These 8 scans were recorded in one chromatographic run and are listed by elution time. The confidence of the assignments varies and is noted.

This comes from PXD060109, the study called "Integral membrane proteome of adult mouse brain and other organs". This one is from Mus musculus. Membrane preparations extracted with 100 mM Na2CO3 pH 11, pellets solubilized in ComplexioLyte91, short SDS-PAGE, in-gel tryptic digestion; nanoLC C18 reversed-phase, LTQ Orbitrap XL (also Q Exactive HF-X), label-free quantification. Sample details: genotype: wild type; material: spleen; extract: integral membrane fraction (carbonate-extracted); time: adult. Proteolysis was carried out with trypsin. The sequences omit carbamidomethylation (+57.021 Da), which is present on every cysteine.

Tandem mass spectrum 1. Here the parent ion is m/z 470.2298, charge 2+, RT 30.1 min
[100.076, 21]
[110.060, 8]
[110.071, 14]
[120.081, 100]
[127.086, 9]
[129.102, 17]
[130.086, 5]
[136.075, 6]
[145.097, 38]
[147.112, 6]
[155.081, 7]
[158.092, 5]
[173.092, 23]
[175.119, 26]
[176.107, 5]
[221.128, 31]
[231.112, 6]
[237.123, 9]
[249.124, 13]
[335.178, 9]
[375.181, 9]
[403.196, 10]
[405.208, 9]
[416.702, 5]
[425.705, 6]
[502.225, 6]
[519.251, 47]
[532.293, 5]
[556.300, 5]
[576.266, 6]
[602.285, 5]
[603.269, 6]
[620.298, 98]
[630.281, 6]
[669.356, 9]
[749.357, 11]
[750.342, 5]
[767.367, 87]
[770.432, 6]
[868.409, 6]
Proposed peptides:
1. ATFTNTER 99%
Cleavages seen: 6 of 7 | Measured neutral mass: 938.445 Da | Residues whose order the peaks leave open: T6-E7
Assigned peaks: Imm-F 120.08 | a2 145.10 | b2-H2O 155.08 | y1-NH3 158.09 | b2 173.09 | y1 175.12 | int TF-CO 221.13 | int TF-H2O 231.11 | int TF 249.12 | y6-H2O++ 375.18 | b4-H2O 403.20 | y3 405.21 | y7-H2O++ 425.71 | y4-NH3 502.23 | y4 519.25 | y5-H2O 602.29 | y5-NH3 603.27 | y5 620.30 | y6-H2O 749.36 | y6-NH3 750.34 | y6 767.37 | y7 868.41

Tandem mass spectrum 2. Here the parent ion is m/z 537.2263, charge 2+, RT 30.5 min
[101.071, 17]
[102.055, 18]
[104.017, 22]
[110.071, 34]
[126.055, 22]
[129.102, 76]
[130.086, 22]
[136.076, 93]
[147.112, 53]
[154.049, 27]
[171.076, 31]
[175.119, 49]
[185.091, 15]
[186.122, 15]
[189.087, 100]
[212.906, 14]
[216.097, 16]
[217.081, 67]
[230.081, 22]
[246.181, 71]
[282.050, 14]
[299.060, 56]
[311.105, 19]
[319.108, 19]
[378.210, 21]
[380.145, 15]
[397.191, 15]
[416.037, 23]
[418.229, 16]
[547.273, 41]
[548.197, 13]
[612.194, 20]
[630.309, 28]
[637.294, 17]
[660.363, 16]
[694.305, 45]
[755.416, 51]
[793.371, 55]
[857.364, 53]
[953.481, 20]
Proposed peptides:
1. SEYM[Oxidation]EGDVK 99%
Cleavages seen: 6 of 8 | Measured neutral mass: 1072.438 Da | Residues whose order the peaks leave open: S1-E2, G6-D7
Assigned peaks: Imm-E 102.06 | y1-H2O 129.10 | y1-NH3 130.09 | Imm-Y 136.08 | y1 147.11 | a2 189.09 | b2 217.08 | y2 246.18 | int YM[Oxidation] 311.11 | b3 380.15 | y4 418.23 | y5 547.27 | y6-CH4SO 630.31 | y6 694.31 | y7-CH4SO 793.37 | y7 857.36

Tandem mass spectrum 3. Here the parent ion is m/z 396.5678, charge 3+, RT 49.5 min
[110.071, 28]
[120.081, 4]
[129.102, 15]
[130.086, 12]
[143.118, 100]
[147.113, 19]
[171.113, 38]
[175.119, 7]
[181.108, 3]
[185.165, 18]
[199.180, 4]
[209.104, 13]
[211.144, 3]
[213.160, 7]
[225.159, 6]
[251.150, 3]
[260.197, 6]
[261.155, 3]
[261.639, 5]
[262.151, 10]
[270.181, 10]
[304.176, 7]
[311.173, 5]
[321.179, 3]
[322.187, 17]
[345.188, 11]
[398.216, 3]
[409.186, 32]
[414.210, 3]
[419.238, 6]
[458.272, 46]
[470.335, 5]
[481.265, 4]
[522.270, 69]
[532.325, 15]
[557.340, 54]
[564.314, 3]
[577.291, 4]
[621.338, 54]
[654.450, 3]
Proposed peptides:
1. LLHEALLHNK 90%
Cleavages seen: 5 of 9 | Measured neutral mass: 1186.682 Da | Residues whose order the peaks leave open: H3-A5
Assigned peaks: Imm-H 110.07 | y1-H2O 129.10 | y1-NH3 130.09 | y1 147.11 | a2 199.18 | y2 261.16 | y8+++ 321.18 | y3 398.22 | y8++ 481.27 | b5 564.31
Looks chimeric with: HAIPIIK/2 at m/z 396.26, with b2 209.10 | y2 260.20 | b3 322.19 | b4 419.24 | y4 470.34 | b5 532.33 | y6 654.45

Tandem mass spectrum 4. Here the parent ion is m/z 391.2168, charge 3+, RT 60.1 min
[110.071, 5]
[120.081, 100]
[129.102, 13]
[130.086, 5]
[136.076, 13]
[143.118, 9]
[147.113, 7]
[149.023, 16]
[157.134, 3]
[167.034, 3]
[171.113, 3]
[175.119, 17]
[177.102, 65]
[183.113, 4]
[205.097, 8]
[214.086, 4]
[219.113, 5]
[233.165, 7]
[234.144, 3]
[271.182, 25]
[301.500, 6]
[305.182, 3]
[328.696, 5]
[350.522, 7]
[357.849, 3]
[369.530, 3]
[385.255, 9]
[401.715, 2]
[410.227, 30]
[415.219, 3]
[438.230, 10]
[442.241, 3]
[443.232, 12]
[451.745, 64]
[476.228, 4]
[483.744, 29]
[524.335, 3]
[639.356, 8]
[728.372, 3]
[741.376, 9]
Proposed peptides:
1. FLAVSTDYKK 60%
Measured neutral mass: 1170.629 Da
Assigned peaks: Imm-F 120.08 | y1-H2O 129.10 | y1-NH3 130.09 | Imm-Y 136.08 | y1 147.11 | a2 233.17 | y6 741.38

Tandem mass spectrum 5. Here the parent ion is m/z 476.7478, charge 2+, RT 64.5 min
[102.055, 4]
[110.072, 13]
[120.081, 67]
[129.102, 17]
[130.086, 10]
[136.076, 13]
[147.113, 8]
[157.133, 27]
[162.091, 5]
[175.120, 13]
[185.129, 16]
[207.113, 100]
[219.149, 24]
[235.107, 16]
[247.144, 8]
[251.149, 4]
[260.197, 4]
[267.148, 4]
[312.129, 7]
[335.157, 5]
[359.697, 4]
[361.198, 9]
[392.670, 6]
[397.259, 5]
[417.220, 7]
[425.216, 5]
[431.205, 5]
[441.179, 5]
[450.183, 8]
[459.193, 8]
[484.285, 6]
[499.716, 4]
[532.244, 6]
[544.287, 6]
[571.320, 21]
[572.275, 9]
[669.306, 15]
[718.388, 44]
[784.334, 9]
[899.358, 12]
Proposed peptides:
1. SFFSSHLK 99%
Cleavages seen: 6 of 7 | Measured neutral mass: 951.481 Da | Residues whose order the peaks leave open: S1-F2
Assigned peaks: Imm-H 110.07 | Imm-F 120.08 | y1-H2O 129.10 | y1-NH3 130.09 | y1 147.11 | a2 207.11 | b2 235.11 | int HL 251.15 | y2 260.20 | int SSH 312.13 | y6++ 359.70 | y3 397.26 | int SSHL 425.22 | y4 484.29 | y5 571.32 | y6 718.39

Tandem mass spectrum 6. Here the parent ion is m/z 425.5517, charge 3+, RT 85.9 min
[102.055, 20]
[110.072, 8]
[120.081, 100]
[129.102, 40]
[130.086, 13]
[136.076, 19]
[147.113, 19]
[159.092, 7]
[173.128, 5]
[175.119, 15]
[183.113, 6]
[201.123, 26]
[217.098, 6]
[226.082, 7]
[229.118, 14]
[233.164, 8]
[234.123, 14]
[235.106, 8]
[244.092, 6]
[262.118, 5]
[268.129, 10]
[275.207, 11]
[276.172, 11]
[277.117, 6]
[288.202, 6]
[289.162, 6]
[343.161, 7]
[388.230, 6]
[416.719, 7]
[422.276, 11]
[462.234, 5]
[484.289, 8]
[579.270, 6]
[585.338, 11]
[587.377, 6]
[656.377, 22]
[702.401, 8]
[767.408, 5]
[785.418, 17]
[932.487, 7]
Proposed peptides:
1. VENFEAYFKK 99%
Cleavages seen: 8 of 9 | Measured neutral mass: 1273.633 Da | Residues whose order the peaks leave open: V1-E2
Assigned peaks: Imm-E 102.06 | Imm-F 120.08 | y1-H2O 129.10 | y1-NH3 130.09 | Imm-Y 136.08 | y1 147.11 | a2 201.12 | int EN-H2O 226.08 | b2 229.12 | int NF-CO 234.12 | int AY 235.11 | int EN 244.09 | int NF 262.12 | y2 275.21 | int FK 276.17 | int FE 277.12 | b3 343.16 | y3 422.28 | y4 585.34 | y5 656.38 | y6-H2O 767.41 | y6 785.42 | y7 932.49

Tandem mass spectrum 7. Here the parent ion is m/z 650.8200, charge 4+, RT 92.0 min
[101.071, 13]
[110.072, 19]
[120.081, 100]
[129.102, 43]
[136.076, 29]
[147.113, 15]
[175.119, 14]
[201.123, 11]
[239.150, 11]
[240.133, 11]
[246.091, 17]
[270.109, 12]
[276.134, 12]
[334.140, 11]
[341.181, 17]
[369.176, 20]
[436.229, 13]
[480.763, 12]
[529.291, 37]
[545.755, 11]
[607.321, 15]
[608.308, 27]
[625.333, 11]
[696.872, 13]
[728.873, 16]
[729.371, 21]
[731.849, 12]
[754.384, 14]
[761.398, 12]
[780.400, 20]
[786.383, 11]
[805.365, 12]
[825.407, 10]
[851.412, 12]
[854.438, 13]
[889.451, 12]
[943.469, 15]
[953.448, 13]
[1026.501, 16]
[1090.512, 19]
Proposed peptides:
1. QKPDGVFQEDGPVIHQEM[Oxidation]IGGFR 90%
Cleavages seen: 8 of 22 | Measured neutral mass: 2599.251 Da | Residues whose order the peaks leave open: Q1-V6, F7-E9, G11-I14, E17-I19, G20-F22
Assigned peaks: a1 101.07 | Imm-H 110.07 | b2-H2O++ 120.08 | y1 175.12 | b2-H2O 239.15 | b2-NH3 240.13 | int PDG 270.11 | int FQ 276.13 | int KPD 341.18 | int PDGV 369.18 | y4 436.23 | y9++ 545.76 | b6-H2O 607.32 | b6-NH3 608.31 | b6 625.33 | y13-CH4SO++ 696.87 | y13++ 728.87 | y13++ isotope 729.37 | b7-H2O 754.38 | y7-CH4SO 761.40 | y14++ 786.38 | y7 825.41 | y8-CH4SO 889.45 | y8 953.45 | y9 1090.51

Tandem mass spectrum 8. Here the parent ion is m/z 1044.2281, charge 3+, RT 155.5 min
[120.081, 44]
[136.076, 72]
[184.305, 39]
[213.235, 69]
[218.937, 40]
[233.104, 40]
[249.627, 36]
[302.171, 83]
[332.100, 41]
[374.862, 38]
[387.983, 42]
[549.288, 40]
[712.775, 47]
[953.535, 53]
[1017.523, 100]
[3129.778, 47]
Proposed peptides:
1. NCGLIAGAVIGAVLAVFGGILM[Oxidation]PVGDM[Oxidation]LIEK 60%
Measured neutral mass: 3129.662 Da
Assigned peaks: Imm-F 120.08 | b3 332.10 | y9-CH4SO 953.54 | y9 1017.52